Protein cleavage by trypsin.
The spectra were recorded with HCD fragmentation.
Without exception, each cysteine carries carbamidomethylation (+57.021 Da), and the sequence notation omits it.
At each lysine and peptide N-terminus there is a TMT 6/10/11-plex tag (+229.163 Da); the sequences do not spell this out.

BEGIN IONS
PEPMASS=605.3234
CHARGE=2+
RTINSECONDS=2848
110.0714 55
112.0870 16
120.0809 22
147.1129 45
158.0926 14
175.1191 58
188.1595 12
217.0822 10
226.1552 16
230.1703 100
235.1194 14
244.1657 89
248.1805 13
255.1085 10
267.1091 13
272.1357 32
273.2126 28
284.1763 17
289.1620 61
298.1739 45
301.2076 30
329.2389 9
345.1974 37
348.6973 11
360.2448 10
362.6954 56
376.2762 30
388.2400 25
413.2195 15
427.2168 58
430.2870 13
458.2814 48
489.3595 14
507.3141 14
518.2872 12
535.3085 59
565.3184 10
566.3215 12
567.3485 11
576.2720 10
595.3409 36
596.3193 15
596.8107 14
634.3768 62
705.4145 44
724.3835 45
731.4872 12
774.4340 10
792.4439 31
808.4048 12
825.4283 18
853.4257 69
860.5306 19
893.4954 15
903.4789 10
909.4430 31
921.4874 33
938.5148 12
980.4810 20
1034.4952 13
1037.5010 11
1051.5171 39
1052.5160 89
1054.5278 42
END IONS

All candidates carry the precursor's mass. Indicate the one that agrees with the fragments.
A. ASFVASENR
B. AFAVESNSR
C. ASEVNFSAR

ASFVASENR, candidate A. Matching the b and y ions to the spectrum gives 11 for A, 3 for B and 4 for C.

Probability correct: 0.99
Explained peaks: 175.1191 [y1], 289.1620 [y2], 576.2720 [y5], 909.4430 [y8], 301.2076 [b1], 388.2400 [b2], 535.3085 [b3], 634.3768 [b4], 705.4145 [b5], 792.4439 [b6], 921.4874 [b7], 158.0926 [y1-NH3], 272.1357 [y2-NH3], 774.4340 [b6-H2O], 903.4789 [b7-H2O], 273.2126 [a1], 360.2448 [a2], 507.3141 [a3], 893.4954 [a7], 596.3193 [precursor-H2O++], 596.8107 [precursor-NH3++], 112.0870 [imm(R-NH3)], 120.0809 [imm(F)], 230.1703 [cleaved tag]